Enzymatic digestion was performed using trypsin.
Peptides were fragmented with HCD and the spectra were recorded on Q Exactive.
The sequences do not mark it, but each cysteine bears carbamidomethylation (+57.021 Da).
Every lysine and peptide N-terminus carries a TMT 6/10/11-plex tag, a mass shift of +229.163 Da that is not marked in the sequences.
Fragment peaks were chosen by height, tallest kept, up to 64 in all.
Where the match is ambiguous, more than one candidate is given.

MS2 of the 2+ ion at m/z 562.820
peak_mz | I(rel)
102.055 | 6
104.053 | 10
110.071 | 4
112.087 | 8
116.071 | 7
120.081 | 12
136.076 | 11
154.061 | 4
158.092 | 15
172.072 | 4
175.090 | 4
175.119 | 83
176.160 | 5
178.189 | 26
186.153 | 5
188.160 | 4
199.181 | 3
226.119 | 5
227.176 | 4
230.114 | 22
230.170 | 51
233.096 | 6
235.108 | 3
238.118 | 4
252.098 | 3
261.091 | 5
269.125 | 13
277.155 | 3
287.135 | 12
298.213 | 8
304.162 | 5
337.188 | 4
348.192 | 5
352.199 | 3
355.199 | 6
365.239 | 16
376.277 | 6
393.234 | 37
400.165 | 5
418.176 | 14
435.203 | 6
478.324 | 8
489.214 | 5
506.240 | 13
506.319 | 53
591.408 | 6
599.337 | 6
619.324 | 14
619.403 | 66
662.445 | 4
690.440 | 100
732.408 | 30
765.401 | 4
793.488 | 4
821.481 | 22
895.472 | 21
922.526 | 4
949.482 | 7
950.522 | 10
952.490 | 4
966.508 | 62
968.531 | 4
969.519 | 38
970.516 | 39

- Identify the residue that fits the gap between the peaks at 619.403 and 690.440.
  A residue mass of 71.037, that of alanine (A), matches the observed gap of 71.037.

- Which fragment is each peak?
  y1 at 175.119, y2 at 304.162, y3 at 435.203, y4 at 506.240, y5 at 619.324, y6 at 732.408, b1 at 393.234, b2 at 506.319, b3 at 619.403, b4 at 690.440, b5 at 821.481, b6 at 950.522, y1-NH3 at 158.092, y2-NH3 at 287.135, y3-NH3 at 418.176, y4-NH3 at 489.214, a1 at 365.239, a2 at 478.324, a3 at 591.408, a4 at 662.445, a5 at 793.488, a6 at 922.526, LL-CO internal at 199.181, LL internal at 227.176, ME-CO internal at 233.096, ME internal at 261.091, LLA internal at 298.213, imm. E at 102.055, imm. M at 104.053, imm. R-NH3 at 112.087, imm. Y at 136.076, whole tag at 230.170

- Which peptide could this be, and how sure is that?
  1) YLLAMER | confident

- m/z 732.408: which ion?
  m/z 732.408: y6, the last 6 residues (LLAMER), charge 1+.

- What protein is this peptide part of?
  Spliceosome associated factor 3, U4/U6 recycling protein (SART3, Q15020), residues 385 to 391.

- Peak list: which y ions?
  y1, y2, y3, y4, y5 and y6.